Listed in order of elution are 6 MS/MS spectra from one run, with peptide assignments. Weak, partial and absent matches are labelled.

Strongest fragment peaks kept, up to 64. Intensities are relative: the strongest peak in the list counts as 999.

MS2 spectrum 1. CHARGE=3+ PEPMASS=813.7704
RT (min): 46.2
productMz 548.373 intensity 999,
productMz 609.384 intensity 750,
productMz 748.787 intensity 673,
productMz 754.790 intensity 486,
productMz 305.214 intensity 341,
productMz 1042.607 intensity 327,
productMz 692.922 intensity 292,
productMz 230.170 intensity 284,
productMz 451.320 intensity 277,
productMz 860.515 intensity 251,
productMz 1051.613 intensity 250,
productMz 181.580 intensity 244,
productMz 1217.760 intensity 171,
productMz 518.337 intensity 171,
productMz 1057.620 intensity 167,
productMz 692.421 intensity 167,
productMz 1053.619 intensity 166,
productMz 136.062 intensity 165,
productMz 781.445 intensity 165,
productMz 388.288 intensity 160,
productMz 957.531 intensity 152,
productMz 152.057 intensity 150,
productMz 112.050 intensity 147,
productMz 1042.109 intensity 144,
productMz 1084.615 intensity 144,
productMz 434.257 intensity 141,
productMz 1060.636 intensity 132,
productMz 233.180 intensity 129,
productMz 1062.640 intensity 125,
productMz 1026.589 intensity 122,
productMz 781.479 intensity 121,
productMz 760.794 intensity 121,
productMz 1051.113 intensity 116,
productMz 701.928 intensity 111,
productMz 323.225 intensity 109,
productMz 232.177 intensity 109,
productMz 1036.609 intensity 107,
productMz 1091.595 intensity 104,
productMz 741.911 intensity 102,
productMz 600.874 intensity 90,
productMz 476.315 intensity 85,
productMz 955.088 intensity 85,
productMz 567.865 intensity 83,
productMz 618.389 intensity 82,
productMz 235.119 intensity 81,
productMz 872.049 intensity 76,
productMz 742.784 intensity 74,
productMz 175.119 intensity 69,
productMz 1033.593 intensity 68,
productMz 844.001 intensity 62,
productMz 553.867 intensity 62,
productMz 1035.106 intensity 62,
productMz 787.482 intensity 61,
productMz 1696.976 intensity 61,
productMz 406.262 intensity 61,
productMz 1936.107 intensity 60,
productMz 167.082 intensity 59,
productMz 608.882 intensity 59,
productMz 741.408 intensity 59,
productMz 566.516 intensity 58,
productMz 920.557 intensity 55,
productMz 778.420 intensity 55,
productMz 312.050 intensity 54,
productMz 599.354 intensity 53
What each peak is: 451.320 -> y1 +K(tmtpro) | 548.373 -> y2 +P | 860.515 -> y5 +PSQ | 518.337 -> b2 +(tmtpro)-GR | 567.865 -> b5++ +PSK(tmtpro) | 1026.589 -> y7-H3PO4 | 1217.760 -> b6-H3PO4 | 609.384 -> b6-H3PO4++ | 741.408 -> b8-H3PO4++ | 305.214 -> whole tag | 741.911 -> b8-H3PO4++ iso1
Peptide matches:
#1 (tmtpro)-GRPSK(tmtpro)T(ph)PS(ph)PSQPK(tmtpro) - high, 99%
Intensity explained: 31%; Bonds covered: 5 of 12

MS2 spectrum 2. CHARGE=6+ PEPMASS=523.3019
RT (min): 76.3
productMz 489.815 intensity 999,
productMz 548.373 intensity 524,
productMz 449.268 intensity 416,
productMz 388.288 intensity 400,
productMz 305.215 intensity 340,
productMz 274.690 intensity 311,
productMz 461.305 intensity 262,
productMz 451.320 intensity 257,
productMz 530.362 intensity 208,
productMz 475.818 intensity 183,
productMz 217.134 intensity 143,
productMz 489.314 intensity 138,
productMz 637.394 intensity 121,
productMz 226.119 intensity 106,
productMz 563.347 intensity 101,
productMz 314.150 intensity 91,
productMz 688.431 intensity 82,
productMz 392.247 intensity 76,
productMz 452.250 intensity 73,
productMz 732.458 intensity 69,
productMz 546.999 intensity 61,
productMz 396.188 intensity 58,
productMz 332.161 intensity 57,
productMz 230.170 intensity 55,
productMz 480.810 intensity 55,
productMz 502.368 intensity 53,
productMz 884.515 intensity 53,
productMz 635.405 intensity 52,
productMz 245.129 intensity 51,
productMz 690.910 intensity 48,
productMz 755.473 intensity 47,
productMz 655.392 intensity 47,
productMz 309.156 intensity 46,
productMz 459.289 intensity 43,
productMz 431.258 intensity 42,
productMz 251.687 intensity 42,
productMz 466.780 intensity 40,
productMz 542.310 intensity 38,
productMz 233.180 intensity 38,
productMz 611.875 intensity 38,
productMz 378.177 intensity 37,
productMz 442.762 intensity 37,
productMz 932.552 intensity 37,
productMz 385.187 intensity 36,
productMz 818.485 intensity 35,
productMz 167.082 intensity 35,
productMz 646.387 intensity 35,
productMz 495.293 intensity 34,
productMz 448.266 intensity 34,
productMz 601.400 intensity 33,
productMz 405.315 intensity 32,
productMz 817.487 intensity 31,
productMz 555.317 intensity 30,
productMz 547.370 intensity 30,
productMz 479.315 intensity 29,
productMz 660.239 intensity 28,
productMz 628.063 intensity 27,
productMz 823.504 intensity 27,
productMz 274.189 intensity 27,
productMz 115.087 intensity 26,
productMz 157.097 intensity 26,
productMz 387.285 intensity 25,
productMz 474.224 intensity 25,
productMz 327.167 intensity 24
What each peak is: 451.320 -> y1 +K(tmtpro) | 548.373 -> y2 +P | 274.690 -> y2++ | 635.405 -> y3 +S | 732.458 -> y4 +P | 392.247 -> b1 +(tmtpro)-S | 449.268 -> b2 +G | 489.815 -> b4++ +PK(tmtpro) | 611.875 -> b6++ +PF | 655.392 -> b7++ +S | 690.910 -> b8++ +A | 637.394 -> b10+++ +PK(tmtpro) | 530.362 -> y2-H2O | 431.258 -> b2-H2O | 480.810 -> b4-H2O++ | 646.387 -> b7-H2O++ | 217.134 -> int. PF-CO | 226.119 -> int. PQ | 245.129 -> int. PF | 309.156 -> int. PQT-H2O | 314.150 -> int. PFS-H2O | 327.167 -> int. PQT | 332.161 -> int. PFS | 601.400 -> int. APK(tmtpro) | 688.431 -> int. SAPK(tmtpro) | 755.473 -> int. PK(tmtpro)PQ | 932.552 -> int. PK(tmtpro)PFSA | 305.215 -> whole tag
Peptide matches:
#1 (tmtpro)-SGPK(tmtpro)PFSAPK(tmtpro)PQTS(ph)PSPK(tmtpro) - medium, 80%
#2 (tmtpro)-SGPK(tmtpro)PFSAPK(tmtpro)PQT(ph)SPSPK(tmtpro) - very low, 15%

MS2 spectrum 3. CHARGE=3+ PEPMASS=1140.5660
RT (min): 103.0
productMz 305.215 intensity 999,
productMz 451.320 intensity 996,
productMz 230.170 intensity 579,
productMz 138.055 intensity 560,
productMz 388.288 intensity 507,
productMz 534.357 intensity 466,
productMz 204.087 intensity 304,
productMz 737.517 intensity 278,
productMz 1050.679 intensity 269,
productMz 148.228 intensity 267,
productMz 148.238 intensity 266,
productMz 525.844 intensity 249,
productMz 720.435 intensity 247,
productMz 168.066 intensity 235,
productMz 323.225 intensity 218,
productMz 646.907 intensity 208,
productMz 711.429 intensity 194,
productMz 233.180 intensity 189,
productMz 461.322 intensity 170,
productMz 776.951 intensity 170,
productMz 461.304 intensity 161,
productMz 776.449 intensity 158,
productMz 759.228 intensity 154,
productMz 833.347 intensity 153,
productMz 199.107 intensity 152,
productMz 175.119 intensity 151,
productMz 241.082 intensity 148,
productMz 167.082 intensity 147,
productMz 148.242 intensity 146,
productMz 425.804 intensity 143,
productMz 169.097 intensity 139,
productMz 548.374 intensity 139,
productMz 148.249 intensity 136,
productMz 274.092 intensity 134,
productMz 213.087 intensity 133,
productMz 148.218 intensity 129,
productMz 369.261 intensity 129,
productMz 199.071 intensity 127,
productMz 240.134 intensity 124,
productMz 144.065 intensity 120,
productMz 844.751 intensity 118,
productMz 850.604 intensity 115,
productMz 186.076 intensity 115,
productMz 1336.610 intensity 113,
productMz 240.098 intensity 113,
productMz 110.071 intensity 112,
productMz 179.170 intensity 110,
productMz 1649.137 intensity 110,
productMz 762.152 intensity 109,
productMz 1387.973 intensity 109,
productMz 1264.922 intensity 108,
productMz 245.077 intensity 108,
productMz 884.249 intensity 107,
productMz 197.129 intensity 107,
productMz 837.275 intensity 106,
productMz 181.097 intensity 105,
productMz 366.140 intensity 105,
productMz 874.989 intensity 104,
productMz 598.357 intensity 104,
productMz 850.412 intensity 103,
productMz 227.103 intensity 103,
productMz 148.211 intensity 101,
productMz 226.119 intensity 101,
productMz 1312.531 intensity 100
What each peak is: 451.320 -> y1 +K(tmtpro) | 598.357 -> y2 +M(ox) | 737.517 -> b1 +(tmtpro)-K(tmtpro) | 369.261 -> b1++ | 850.604 -> b2 +I | 425.804 -> b2++ | 461.322 -> b3++ +A | 1050.679 -> b4 +E | 525.844 -> b4++ | 646.907 -> b6++ +LE | 711.429 -> b7++ +E | 534.357 -> y2-CH4SO | 720.435 -> y3-CH4SO | 874.989 -> b10-NH3++ | 305.215 -> whole tag
Peptide matches:
#1 (tmtpro)-K(tmtpro)IAELEEEQSQGSTTNS(ph)DWM(ox)K(tmtpro) - very low, 20%
#2 (tmtpro)-K(tmtpro)IAELEEEQSQGS(ph)TTNSDWM(ox)K(tmtpro) - very low, 20%
#3 (tmtpro)-K(tmtpro)IAELEEEQS(ph)QGSTTNSDWM(ox)K(tmtpro) - very low, 20%
#4 (tmtpro)-K(tmtpro)IAELEEEQSQGST(ph)TNSDWM(ox)K(tmtpro) - very low, 15%

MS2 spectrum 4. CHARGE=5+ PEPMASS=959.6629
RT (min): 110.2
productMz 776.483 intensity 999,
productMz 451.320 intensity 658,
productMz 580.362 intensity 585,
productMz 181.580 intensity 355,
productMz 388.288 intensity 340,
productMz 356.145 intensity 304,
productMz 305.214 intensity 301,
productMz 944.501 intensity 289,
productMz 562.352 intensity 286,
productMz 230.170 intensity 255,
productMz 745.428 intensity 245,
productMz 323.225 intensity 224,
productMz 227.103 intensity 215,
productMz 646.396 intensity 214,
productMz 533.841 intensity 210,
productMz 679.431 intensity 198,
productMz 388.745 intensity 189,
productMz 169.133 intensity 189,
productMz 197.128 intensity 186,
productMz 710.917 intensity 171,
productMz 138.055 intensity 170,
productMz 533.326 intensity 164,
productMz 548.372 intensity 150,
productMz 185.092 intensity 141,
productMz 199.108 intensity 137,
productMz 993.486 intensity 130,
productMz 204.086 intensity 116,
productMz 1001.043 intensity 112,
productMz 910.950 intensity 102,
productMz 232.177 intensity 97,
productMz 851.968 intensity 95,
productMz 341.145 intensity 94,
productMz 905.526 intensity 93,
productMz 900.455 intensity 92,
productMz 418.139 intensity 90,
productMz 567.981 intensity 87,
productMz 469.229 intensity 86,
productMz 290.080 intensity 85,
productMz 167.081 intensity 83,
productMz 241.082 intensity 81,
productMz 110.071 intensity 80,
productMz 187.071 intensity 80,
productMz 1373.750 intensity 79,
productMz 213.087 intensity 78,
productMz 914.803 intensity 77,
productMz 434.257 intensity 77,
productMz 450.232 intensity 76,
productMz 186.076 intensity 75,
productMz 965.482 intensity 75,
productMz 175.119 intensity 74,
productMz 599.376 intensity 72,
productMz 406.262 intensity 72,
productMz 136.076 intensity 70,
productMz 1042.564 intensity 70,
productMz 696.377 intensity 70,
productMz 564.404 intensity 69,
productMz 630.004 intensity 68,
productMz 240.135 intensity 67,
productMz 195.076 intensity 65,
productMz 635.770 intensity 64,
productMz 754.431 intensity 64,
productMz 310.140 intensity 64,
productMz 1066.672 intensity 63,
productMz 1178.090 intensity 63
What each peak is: 451.320 -> y1 +K(tmtpro) | 580.362 -> y2 +E | 679.431 -> y3 +V | 776.483 -> y4 +P | 388.745 -> y4++ | 905.526 -> y5 +E | 1373.750 -> y9 | 434.257 -> b1 +(tmtpro)-E | 533.326 -> b2 +V | 1066.672 -> b4 +TK(tmtpro) | 533.841 -> b4++ | 562.352 -> b5++ +G | 646.396 -> b7++ +PA | 710.917 -> b8++ +E | 900.455 -> b11++ +S(ph)PD | 993.486 -> b13++ +EG | 745.428 -> b9-H3PO4++ | 944.501 -> b13-H3PO4++ | 1001.043 -> b14-H3PO4++ | 406.262 -> a1 | 169.133 -> int. PV-CO | 185.092 -> int. PD-CO | 187.071 -> int. EG | 197.128 -> int. PV | 199.108 -> int. TP | 213.087 -> int. PD | 227.103 -> int. PE | 290.080 -> int. EC(cam) | 356.145 -> int. PEE | 418.139 -> int. C(cam)EQ | 469.229 -> int. PEEL | 305.214 -> whole tag
Peptide matches:
#1 (tmtpro)-EVTK(tmtpro)GPAES(ph)PDEGITTTEGEGEC(cam)EQTPEELEPVEK(tmtpro) - fairly high, 90%
Intensity explained: 66%; Bonds covered: 14 of 34

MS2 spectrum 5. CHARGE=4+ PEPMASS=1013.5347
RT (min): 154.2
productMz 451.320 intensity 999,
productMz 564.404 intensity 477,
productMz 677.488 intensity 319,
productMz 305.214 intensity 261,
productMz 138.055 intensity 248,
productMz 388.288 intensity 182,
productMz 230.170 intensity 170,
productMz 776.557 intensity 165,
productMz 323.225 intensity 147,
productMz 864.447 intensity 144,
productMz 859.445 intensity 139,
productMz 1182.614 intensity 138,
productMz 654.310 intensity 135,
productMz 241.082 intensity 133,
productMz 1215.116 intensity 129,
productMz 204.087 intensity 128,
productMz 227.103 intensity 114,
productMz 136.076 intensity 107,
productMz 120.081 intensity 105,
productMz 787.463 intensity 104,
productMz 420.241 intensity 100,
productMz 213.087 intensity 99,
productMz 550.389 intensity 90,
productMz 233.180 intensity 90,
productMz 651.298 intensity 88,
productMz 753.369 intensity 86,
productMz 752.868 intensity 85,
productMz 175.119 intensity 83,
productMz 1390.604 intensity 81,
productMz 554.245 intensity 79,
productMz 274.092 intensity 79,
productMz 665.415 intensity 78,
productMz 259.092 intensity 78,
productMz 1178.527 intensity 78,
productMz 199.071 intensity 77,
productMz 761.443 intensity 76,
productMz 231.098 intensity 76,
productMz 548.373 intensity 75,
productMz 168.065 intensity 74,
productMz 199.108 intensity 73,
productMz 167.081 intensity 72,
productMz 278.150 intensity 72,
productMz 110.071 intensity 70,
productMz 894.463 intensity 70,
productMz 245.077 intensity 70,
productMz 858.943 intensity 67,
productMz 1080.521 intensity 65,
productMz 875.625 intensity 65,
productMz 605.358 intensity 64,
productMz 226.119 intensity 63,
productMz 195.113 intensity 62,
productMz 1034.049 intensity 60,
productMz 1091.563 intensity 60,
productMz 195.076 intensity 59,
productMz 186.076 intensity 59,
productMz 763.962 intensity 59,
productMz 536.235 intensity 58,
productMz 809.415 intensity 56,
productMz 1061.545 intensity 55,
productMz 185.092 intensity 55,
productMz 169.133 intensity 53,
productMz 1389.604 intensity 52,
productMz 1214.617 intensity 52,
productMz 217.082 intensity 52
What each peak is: 451.320 -> y1 +K(tmtpro) | 564.404 -> y2 +I | 677.488 -> y3 +L | 776.557 -> y4 +V | 875.625 -> y5 +V | 420.241 -> b1 +(tmtpro)-D | 654.310 -> b3 +M(ox)S | 864.447 -> b5 +PL | 1080.521 -> b7 +SE | 1214.617 -> b17-H3PO4++ | 554.245 -> int. PPETE | 605.358 -> int. GK(tmtpro)D | 651.298 -> int. PPPETE | 305.214 -> whole tag | 1215.116 -> b17-H3PO4++ iso1
Peptide matches:
#1 (tmtpro)-DM(ox)SPLSETEM(ox)ALGK(tmtpro)DVT(ph)PPPETEVVLIK(tmtpro) - low, 60%
#2 (tmtpro)-DM(ox)SPLSET(ph)EM(ox)ALGK(tmtpro)DVTPPPETEVVLIK(tmtpro) - very low, 25%

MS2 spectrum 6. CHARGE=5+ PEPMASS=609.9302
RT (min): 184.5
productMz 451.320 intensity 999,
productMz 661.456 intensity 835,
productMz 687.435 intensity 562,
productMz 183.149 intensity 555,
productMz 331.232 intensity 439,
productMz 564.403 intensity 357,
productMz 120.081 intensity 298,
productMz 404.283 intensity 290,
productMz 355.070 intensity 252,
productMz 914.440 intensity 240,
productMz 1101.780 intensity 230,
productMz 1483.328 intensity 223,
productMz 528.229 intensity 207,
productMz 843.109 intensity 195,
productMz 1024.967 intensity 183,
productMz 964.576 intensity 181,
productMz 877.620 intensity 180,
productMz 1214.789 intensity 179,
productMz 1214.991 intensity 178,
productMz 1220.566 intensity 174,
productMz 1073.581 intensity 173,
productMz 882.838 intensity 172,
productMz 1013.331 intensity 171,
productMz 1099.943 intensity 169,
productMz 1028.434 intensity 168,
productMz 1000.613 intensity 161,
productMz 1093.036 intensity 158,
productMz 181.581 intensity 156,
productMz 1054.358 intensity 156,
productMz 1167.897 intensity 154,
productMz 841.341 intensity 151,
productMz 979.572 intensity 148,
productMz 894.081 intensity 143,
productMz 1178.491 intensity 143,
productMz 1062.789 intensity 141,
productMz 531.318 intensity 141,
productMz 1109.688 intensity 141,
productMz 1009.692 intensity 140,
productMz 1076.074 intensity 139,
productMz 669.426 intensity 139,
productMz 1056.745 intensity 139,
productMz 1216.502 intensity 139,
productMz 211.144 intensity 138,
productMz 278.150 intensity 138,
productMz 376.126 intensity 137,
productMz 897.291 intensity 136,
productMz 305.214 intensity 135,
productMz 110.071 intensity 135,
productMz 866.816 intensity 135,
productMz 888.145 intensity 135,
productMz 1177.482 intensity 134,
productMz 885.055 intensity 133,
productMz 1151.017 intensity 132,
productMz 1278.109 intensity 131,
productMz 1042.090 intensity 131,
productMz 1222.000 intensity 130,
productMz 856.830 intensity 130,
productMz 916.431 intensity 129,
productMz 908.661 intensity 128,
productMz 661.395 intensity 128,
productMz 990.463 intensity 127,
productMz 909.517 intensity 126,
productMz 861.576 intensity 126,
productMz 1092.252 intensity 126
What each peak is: 451.320 -> y1 +K(tmtpro) | 564.403 -> y2 +I | 661.456 -> y3 +P | 331.232 -> y3++ | 404.283 -> b1 +(tmtpro)-V | 1073.581 -> y17-H2O++ | 687.435 -> b4-H3PO4 | 376.126 -> int. T(ph)PP | 528.229 -> int. PISDD | 120.081 -> F immonium | 305.214 -> whole tag
Peptide matches:
#1 (tmtpro)-VIST(ph)PPT(ph)PIFPISDDVGAIPIK(tmtpro) - low, 40%
#2 (tmtpro)-VIS(ph)TPPT(ph)PIFPISDDVGAIPIK(tmtpro) - very low, 10%

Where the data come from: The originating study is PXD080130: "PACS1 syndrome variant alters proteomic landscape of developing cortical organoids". Organism: Homo sapiens. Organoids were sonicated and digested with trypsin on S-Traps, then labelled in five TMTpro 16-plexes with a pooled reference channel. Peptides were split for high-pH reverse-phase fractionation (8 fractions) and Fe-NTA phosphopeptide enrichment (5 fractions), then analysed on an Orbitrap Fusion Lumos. Sample details: material: cortical organoids. Digestion enzyme: trypsin. For these measurements the instrument was Orbitrap Fusion Lumos and fragmentation was done by HCD.